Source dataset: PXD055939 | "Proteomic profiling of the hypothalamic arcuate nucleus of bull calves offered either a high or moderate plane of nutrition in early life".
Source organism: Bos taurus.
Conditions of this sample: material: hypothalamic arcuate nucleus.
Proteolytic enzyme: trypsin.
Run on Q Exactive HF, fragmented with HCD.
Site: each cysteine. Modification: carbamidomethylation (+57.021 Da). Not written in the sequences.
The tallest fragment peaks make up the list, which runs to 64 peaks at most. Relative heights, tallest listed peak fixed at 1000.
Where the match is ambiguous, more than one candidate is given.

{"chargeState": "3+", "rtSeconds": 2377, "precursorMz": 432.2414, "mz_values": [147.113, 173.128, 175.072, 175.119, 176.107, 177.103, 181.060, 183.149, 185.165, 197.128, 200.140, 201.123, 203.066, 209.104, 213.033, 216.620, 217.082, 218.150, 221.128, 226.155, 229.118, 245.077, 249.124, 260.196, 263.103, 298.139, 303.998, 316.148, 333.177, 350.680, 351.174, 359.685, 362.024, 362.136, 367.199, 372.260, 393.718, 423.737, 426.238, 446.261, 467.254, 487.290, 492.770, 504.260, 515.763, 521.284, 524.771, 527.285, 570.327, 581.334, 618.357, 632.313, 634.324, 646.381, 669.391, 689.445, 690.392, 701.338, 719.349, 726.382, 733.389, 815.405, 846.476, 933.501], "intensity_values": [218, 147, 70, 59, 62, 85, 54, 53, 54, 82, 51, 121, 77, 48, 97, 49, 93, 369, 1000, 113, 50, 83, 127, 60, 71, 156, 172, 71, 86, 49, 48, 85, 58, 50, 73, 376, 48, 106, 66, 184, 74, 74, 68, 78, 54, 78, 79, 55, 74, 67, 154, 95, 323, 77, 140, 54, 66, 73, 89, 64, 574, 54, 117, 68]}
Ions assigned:
* 147.113 = y1
* 200.140 = y2-H2O
* 201.123 = y2-NH3
* 216.620 = b4-H2O^2+
* 218.150 = y2
* 316.148 = y3-NH3
* 333.177 = y3
* 359.685 = b7-H2O^2+
* 426.238 = parent-H2O^3+
* 446.261 = y4
* 504.260 = b5-NH3
* 521.284 = b5
* 527.285 = y10^2+
* 632.313 = b6-NH3
* 646.381 = y6
* 719.349 = b7-NH3
Peptide call: QLAHAQSILDAK, probability 0.99
Modified residues: none | Matched intensity: 23% | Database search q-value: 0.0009 | From protein: EBP cholestenol delta-isomerase (EBP, A0AAA9SXN0) | Location: 236-247 | Protein's organism: Bos taurus
Looks chimeric with: TFDSIVM(ox)DPKK, 3+, precursor 432.89. Ions: b2 249.124, y3 372.260, y4 487.290, y5 634.324, y6 733.389, y7 846.476, y8 933.501